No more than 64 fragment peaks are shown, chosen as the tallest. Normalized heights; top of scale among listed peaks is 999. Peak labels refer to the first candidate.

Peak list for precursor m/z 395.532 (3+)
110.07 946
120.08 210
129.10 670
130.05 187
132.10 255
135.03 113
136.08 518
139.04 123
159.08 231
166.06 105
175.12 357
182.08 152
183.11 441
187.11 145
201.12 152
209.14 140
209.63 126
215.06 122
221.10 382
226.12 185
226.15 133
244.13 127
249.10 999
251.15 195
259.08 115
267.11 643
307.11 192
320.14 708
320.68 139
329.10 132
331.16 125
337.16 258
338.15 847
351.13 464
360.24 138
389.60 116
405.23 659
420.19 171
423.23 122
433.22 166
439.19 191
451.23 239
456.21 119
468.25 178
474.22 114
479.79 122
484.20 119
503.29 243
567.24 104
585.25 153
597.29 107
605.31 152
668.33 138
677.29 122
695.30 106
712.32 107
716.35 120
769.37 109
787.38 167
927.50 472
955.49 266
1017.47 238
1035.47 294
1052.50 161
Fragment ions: 110.07: immonium H | 132.10: y1 | 226.12: b4²⁺ | 249.10: b2-H2O | 267.11: b2 | 320.14: b3-H2O | 338.15: b3 | 423.23: a4 | 433.22: b4-H2O | 451.23: b4 | 474.22: internal DKET | 605.31: y5 | 677.29: b6-H2O | 695.30: b6 | 716.35: y6-H2O | 1035.47: b9-H2O
Matches: {"EHAIEDKETI": 0.99}
Modifications: none | Matched intensity: 37% | From protein: Scaffold attachment factor B1 (SAFB, Q15424) | Protein positions: 180-189 | Organism: Homo sapiens | Precursor neutral mass: 1183.574 Da | Residues the ladder does not order: E1-H2, K7-T9

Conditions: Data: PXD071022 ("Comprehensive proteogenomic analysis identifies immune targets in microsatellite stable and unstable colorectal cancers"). The sample analysed here came from Homo sapiens. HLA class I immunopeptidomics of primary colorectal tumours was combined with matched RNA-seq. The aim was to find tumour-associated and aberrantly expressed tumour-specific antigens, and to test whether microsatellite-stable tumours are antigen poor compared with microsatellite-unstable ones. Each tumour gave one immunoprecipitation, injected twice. Recorded for this sample: material: primary tumor tissue (colon); clinical group: colorectal adenocarcinoma; extract: HLA class I peptides (W6/32 immunoprecipitation). There was no protease digestion in this experiment. Spectra from Orbitrap Ascend.